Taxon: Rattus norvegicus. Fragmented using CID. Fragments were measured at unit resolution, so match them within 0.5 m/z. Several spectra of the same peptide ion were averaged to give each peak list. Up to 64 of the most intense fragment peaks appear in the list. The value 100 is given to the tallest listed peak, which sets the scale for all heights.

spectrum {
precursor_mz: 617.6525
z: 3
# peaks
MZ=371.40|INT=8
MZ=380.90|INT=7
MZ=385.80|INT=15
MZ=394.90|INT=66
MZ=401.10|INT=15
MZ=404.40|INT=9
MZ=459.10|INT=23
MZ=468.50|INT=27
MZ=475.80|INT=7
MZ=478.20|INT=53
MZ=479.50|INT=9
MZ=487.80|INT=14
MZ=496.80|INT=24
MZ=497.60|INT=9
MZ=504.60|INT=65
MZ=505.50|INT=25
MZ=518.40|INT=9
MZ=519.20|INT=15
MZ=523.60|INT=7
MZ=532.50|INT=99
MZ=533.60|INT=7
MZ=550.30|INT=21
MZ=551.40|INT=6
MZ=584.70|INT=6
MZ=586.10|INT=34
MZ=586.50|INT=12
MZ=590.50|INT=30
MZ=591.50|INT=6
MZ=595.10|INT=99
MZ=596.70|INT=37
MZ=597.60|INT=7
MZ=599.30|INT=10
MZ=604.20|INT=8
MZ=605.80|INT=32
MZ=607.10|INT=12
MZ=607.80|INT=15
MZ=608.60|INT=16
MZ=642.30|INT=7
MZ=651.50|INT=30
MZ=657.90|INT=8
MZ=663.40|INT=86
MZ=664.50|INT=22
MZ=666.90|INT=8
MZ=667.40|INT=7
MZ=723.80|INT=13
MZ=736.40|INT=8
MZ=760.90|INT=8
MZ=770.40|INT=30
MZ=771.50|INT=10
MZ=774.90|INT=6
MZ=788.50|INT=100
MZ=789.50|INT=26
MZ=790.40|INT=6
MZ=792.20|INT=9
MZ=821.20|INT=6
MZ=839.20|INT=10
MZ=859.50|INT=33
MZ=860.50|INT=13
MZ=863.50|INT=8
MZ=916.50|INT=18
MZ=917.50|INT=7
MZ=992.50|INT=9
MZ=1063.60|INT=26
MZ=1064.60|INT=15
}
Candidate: HLEGLLPVGM[+15.9949]PTADTQR (confidence 0.99)
Modified residues: oxidation on M10
Chemical formula: C79H131N23O26S
Monoisotopic mass: 1849.9356 Da
Intensity explained: 63%
Cleavages seen: 11 of 16
Protein's organism: Rattus norvegicus
Identified fragments:
380.90	b7^2
394.90	y7^2
468.50	y8^2
496.80	y9^2
519.20	y4
532.50	b10^2
550.30	b5
551.40	b5 M+1
590.50	y5
591.50	y5 M+1
595.10	y11^2
642.30	y12-H2O^2
651.50	y12^2
657.90	b13-H2O^2
663.40	b6
664.50	b6 M+1
666.90	b13^2
736.40	y14^2
770.40	y7-H2O
771.50	y7-H2O M+1
774.90	b15^2
788.50	y7
789.50	y7 M+1
839.20	b16^2
859.50	b8
860.50	b8 M+1
916.50	b9
917.50	b9 M+1
992.50	y9
1063.60	b10
1064.60	b10 M+1